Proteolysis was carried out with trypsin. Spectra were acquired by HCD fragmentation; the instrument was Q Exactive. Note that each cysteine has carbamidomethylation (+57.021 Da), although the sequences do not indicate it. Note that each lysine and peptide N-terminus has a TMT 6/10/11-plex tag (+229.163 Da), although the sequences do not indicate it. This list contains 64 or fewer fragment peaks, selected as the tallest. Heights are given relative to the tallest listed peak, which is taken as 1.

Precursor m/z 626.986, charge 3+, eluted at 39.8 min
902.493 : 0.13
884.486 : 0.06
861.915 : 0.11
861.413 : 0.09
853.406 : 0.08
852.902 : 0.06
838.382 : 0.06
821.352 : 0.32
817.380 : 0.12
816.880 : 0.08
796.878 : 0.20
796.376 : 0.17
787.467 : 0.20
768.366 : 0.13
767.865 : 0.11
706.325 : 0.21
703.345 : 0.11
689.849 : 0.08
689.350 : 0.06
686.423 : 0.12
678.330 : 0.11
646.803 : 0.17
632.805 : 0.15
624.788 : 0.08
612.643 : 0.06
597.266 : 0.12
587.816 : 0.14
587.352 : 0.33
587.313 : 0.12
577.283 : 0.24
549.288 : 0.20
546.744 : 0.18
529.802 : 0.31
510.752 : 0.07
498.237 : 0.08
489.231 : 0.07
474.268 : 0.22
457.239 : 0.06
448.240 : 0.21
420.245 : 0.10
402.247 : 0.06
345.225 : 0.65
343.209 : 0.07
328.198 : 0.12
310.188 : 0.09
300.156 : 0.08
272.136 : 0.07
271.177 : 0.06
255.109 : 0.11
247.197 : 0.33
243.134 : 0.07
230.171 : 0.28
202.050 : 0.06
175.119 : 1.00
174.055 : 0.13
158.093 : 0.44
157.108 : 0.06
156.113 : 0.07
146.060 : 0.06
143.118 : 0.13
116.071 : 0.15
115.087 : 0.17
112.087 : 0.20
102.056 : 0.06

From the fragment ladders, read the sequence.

A precursor at m/z 626.986 with charge 3+ means a neutral mass of 1877.936 Da.

y series from the C-terminal end, starting value H2O + H+ (19.018):
y1 175.119: +156.101 = R
y3 345.225: +170.106 = a gap that may be A + V, or G + L/I (this step gives no order)
y4 474.268: +129.043 = E
y5 587.352: +113.084 = L/I
y6 686.423: +99.071 = V
y7 787.467: +101.044 = T
y8 902.493: +115.026 = D
Step from the last y ion to MH+: 976.45 = an unresolved gap

For the b series, read from the N-terminus and start from a proton (1.007):
b(n) 448.240: +447.233 = a gap that may be A + M(+15.99), or M + S, after taking off the terminal +229.16 (this step gives no order)
b(n) 577.283: +129.043 = E
b(n) 706.325: +129.042 = E
b(n) 821.352: +115.027 = D

Between the cleavages of b 821.352 and y 902.493, by the precursor mass: 156.11 = R

Reading, N- to C-terminus: [gap 447.233]EEDRDTVLE[gap 170.106]R (unresolved stretches are given as masses). Each L may be isoleucine.

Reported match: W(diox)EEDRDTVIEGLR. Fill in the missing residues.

- (tmt)-W(diox): calculated 447.232, observed 447.233
- GL: calculated 170.106, observed 170.106
The whole peptide comes to 1877.932 Da, against 1877.936 measured.

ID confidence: 0.90
Fragment assignments: imm E (102.056), imm R-NH3 (112.087), y1-H2O (157.108), y1-NH3 (158.093), y1 (175.119), tag ion (230.171), IE internal (243.134), y2-NH3 (271.177), DR internal (272.136), IEG internal (300.156), y3-NH3 (328.198), y3 (345.225), a1 (420.245), b1 (448.240), y4-NH3 (457.239), y4 (474.268), b5 2+ (489.231), y9 2+ (529.802), b6 2+ (546.744), a2 (549.288), b2 (577.283), y10 2+ (587.313), y5 (587.352), y10 2+ M+1 (587.816), b7 2+ (597.266), b8 2+ (646.803), a3 (678.330), y6 (686.423), b9 2+ (703.345), b3 (706.325), b10 2+ (767.865), b10 2+ M+1 (768.366), y7 (787.467), b11 2+ (796.376), b11 2+ M+1 (796.878), b4 (821.352), y8-H2O (884.486), y8 (902.493)